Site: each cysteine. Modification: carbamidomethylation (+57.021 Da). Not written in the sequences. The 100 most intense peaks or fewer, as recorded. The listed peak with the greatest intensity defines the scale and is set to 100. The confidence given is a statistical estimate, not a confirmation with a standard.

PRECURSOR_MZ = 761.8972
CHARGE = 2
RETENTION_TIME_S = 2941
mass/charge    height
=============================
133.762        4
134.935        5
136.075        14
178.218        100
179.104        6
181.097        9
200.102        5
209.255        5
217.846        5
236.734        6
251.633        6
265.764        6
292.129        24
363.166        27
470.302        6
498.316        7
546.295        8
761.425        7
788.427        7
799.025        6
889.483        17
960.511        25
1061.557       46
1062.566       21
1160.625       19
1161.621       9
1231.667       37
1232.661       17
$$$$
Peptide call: YQAVTATLEEK[+114.0429]R 0.99
Formula: C65H107N19O23; Error: +0.7 ppm; Matched intensity: 57%; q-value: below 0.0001; Measured neutral mass: 1521.780 Da; Order not fixed by the main ion series: Y1-Q2, A6-T7, L8-E9, E10-R12
Marked peaks:
* 1061.56 = y8
* 1231.67 = y10
* 363.17 = b3
* 960.51 = y7
* 292.13 = b2
* 1062.57 = y8+i
* 1160.63 = y9
* 1232.66 = y10+i
* 136.08 = immonium Y
* 1161.62 = y9+i
* 546.30 = y3
* 788.43 = y5
* 200.10 = internal QA

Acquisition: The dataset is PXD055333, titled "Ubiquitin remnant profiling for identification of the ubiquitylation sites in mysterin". Species: Homo sapiens. Digestion enzyme: trypsin. These are HCD spectra acquired on Orbitrap Fusion Lumos.